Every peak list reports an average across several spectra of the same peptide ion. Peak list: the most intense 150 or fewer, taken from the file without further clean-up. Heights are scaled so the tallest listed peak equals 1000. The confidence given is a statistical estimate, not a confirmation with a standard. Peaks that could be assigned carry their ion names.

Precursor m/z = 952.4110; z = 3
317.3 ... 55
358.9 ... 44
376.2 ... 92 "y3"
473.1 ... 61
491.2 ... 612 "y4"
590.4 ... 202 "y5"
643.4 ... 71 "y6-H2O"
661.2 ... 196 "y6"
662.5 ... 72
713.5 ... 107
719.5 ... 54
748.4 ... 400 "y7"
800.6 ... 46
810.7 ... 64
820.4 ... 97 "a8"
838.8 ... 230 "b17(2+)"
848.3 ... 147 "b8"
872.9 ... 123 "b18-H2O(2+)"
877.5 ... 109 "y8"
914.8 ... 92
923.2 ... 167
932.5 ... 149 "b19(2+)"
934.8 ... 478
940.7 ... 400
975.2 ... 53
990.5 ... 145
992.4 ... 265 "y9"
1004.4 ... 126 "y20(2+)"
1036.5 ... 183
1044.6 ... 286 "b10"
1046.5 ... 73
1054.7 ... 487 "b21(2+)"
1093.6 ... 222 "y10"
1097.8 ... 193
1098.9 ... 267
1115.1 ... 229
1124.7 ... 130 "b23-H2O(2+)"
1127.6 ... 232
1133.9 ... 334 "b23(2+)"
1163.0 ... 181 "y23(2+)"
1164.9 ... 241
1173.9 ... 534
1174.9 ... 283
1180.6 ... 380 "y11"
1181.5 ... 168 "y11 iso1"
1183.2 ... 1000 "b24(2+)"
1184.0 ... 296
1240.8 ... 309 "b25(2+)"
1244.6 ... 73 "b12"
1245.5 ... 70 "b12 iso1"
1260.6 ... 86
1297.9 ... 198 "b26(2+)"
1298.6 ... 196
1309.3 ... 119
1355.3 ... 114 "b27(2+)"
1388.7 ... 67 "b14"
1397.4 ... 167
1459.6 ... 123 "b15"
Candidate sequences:
1) ADESESTKPVAEGSASESTDESAVDDNK - confident, 99%
Modified residues: none; Explained intensity: 59%; Source protein: Nucleolar GTP-binding protein 2 (nog2, O14236); Organism: Schizosaccharomyces pombe

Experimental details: Organism of origin: Schizosaccharomyces pombe. Note that fragmentation was by CID. The fragment scans are low resolution (about ±0.5 m/z).